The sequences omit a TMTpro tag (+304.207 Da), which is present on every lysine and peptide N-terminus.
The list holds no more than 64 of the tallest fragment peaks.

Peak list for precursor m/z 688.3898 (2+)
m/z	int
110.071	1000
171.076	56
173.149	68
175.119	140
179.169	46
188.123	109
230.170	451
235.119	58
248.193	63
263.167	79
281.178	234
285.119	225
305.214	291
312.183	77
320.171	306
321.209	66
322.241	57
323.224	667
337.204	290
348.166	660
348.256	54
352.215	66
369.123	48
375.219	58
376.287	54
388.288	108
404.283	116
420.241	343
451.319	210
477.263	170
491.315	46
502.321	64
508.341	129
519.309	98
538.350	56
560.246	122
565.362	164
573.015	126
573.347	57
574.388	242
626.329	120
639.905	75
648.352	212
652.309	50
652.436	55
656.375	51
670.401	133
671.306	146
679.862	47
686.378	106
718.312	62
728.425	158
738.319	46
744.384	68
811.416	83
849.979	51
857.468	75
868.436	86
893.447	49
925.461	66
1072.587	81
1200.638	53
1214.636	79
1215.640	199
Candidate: DVEYGGK (99%)
Calculated mass: 1374.7640 Da | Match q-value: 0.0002 | From protein: ETS domain-containing protein Elk-4 (Elk4, P41158) | Residues: 118-124 | Taxon: Mus musculus
Fragment ions: b1+ at 420.241; whole tag at 305.214; b3+ at 648.352; y1+ at 451.319; y3+ at 565.362; y4+ at 728.425; y2+ at 508.341; b2+ at 519.309; b5+ at 868.436; b4+ at 811.416; y5+ at 857.468; b6+ at 925.461; a2+ at 491.315

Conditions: The material is from Mus musculus. The sample: strain: C57BL/6J; genotype: wild type; mixed in run: ages 6, 15, 24 and 30 months. The protein sample was treated with trypsin for digestion. Instrument for these spectra: Orbitrap Fusion Lumos.